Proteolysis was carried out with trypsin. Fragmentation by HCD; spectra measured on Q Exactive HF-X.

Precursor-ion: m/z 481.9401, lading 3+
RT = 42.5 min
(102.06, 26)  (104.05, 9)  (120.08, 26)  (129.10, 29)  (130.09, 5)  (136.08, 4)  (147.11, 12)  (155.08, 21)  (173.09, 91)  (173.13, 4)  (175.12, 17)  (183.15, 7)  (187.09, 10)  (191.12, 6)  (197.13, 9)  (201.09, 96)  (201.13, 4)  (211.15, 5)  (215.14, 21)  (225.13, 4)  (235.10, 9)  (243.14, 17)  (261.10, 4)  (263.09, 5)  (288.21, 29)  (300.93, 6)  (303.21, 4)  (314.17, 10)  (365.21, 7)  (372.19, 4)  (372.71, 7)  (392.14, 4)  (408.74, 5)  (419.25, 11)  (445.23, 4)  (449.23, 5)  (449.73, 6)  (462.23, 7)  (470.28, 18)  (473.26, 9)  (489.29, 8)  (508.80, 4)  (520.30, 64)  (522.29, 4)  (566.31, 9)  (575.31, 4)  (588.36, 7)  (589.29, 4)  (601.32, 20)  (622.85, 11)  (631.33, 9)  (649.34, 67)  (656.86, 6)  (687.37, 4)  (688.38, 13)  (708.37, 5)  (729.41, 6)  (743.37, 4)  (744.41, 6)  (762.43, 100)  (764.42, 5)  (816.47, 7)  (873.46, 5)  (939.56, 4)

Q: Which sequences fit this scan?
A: IEKDQEIVWGVK (prob. 99%)

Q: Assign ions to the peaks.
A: 129.10 -> y(1)-H2O, 102.06 -> E immonium, 215.14 -> a(2), 243.14 -> b(2), 147.11 -> y(1), 489.29 -> y(4), 588.36 -> y(5), 656.86 -> y(11)-H2O 2+, 130.09 -> y(1)-NH3, 743.37 -> b(6), 303.21 -> y(3), 225.13 -> b(2)-H2O
Probable second peptide in the scan: AELETMIR, 2+, precursor 481.76. Ions: 175.12 -> y(1), 201.09 -> b(2), 288.21 -> y(2), 314.17 -> b(3), 419.25 -> y(3), 520.30 -> y(4), 649.34 -> y(5), 762.43 -> y(6)